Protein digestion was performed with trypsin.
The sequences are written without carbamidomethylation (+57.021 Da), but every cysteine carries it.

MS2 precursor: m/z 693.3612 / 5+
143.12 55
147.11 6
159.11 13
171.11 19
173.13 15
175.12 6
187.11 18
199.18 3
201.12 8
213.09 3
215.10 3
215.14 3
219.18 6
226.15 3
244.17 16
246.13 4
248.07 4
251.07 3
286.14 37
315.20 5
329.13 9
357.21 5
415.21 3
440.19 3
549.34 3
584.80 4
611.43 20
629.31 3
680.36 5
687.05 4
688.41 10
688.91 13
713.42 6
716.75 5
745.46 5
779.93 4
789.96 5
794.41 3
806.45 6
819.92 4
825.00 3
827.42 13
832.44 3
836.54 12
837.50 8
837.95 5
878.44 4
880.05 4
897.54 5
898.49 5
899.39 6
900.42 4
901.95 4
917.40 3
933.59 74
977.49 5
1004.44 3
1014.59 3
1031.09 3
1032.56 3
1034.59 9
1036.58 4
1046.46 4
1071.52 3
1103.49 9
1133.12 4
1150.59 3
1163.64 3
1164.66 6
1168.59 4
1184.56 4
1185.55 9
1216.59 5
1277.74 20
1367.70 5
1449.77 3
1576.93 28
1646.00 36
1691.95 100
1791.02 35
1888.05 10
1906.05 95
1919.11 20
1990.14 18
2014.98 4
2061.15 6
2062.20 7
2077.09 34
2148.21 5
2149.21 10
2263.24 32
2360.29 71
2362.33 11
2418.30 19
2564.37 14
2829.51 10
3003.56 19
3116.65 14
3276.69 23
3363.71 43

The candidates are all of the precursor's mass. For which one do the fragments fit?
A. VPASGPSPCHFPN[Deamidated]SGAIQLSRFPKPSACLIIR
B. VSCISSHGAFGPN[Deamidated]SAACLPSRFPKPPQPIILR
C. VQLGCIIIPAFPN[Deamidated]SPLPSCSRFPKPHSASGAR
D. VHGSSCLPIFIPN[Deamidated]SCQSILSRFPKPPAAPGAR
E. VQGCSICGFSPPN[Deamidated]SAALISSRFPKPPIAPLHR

(B)
b and y ions that find a matching peak: 3 for A, 26 for B, 4 for C, 2 for D and 2 for E.

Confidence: highly likely, 95%
Peak labels: [(159.11, "a2"), (175.12, "y1"), (187.11, "b2"), (329.13, "b3-H2O"), (549.34, "y14 3+"), (611.43, "y5"), (716.75, "y19 3+"), (806.45, "y22 3+"), (836.54, "y7"), (880.05, "y15 2+"), (899.39, "b9"), (933.59, "y8"), (1031.09, "y18 2+"), (1046.46, "b10"), (1103.49, "b11"), (1449.77, "y27-H2O 2+"), (1646.00, "y14"), (1919.11, "y16"), (1990.14, "y17"), (2061.15, "y18"), (2148.21, "y19"), (2149.21, "y19 isotope"), (2263.24, "y20"), (2360.29, "y21"), (2564.37, "y23"), (2829.51, "y26"), (3003.56, "y28"), (3116.65, "y29"), (3276.69, "y30"), (3363.71, "y31")]